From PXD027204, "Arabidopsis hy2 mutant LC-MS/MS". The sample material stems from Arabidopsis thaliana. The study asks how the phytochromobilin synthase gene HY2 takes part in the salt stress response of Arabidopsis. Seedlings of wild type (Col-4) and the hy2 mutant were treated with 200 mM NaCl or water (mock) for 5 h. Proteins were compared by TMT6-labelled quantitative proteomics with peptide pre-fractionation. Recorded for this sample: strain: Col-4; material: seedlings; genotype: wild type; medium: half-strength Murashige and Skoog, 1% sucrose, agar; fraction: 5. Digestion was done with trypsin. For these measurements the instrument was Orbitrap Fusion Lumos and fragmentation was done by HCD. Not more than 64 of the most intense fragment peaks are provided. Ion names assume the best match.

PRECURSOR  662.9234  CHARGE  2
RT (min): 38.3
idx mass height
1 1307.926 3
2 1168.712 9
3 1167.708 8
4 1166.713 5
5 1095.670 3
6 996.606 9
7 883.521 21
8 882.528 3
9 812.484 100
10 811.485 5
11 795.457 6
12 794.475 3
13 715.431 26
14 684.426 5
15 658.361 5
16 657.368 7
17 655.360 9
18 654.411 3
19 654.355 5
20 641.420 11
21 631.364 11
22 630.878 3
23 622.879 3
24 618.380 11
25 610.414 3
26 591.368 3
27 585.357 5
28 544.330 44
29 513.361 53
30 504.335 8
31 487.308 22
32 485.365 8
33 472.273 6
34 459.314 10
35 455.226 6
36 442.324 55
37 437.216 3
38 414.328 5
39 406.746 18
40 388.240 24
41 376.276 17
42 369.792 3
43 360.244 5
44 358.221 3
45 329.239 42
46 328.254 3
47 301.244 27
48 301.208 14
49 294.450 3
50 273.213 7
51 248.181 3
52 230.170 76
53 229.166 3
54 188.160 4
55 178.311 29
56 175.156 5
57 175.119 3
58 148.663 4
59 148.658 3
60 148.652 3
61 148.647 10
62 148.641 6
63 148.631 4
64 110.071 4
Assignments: 230.170 [cleaved tag], 301.244 [a1], 329.239 [b1], 358.221 [y4 2+], 376.276 [y1], 406.746 [y5 2+], 414.328 [a2], 437.216 [PPNQ internal], 442.324 [b2], 485.365 [a3], 487.308 [y2-NH3], 504.335 [y2], 513.361 [b3], 610.414 [b4], 618.380 [y3], 654.411 [parent-NH3 2+], 715.431 [y4], 795.457 [y5-NH3], 812.484 [y5], 883.521 [y6], 996.606 [y7]
Candidate: (tmt)-VLAPPNQK(tmt)
Conf.: confident
Modifications: a TMT 6/10/11-plex tag on the N-terminus and a TMT 6/10/11-plex tag on K8 | Formula: C55[13C]8H107N13[15N]2O15 | Mass error: +3.2 ppm | Bonds covered: 7 of 7 | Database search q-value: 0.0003 | From protein: PsbP-like protein 1, chloroplastic (PPL1, P82538)